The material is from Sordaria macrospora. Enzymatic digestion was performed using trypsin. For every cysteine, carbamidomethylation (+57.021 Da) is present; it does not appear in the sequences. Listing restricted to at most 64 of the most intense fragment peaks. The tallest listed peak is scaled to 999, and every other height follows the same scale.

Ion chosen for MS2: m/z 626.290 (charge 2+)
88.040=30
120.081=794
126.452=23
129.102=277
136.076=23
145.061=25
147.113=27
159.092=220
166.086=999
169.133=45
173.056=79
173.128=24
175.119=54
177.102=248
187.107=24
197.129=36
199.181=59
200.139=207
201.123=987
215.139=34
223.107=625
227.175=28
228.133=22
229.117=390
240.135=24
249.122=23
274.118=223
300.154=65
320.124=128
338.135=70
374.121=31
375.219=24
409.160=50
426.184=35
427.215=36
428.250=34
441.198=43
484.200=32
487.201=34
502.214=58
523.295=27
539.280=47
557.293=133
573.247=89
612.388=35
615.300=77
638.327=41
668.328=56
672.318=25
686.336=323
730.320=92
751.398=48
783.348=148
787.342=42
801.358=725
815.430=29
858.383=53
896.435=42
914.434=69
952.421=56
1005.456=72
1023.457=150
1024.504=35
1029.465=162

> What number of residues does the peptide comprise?
It contains 11 residues.

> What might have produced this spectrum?
DLAKEEDIDGF - 0.99

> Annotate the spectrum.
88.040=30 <a1>
120.081=794 <immonium F>
126.452=23 <n/a>
129.102=277 <n/a>
136.076=23 <n/a>
145.061=25 <int(DG-CO)>
147.113=27 <n/a>
159.092=220 <n/a>
166.086=999 <y1>
169.133=45 <n/a>
173.056=79 <int(DG)>
173.128=24 <n/a>
175.119=54 <n/a>
177.102=248 <n/a>
187.107=24 <n/a>
197.129=36 <n/a>
199.181=59 <n/a>
200.139=207 <int(AK)>
201.123=987 <a2>
215.139=34 <n/a>
223.107=625 <y2>
227.175=28 <n/a>
228.133=22 <n/a>
229.117=390 <b2>
240.135=24 <n/a>
249.122=23 <n/a>
274.118=223 <n/a>
300.154=65 <b3>
320.124=128 <y3-H2O>
338.135=70 <y3>
374.121=31 <int(EED)>
375.219=24 <n/a>
409.160=50 <n/a>
426.184=35 <n/a>
427.215=36 <n/a>
428.250=34 <b4>
441.198=43 <n/a>
484.200=32 <n/a>
487.201=34 <int(EEDI)>
502.214=58 <int(KEED)>
523.295=27 <n/a>
539.280=47 <b5-H2O>
557.293=133 <b5>
573.247=89 <n/a>
612.388=35 <n/a>
615.300=77 <n/a>
638.327=41 <n/a>
668.328=56 <b6-H2O>
672.318=25 <n/a>
686.336=323 <b6>
730.320=92 <n/a>
751.398=48 <n/a>
783.348=148 <b7-H2O>
787.342=42 <n/a>
801.358=725 <b7>
815.430=29 <n/a>
858.383=53 <n/a>
896.435=42 <b8-H2O>
914.434=69 <b8>
952.421=56 <y8>
1005.456=72 <y9-H2O>
1023.457=150 <y9>
1024.504=35 <n/a>
1029.465=162 <b9>

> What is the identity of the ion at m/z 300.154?
It is b3 at m/z 300.154: the first 3 residues (DLA), charge 1+.

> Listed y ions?
y1, y2, y3, y8 and y9.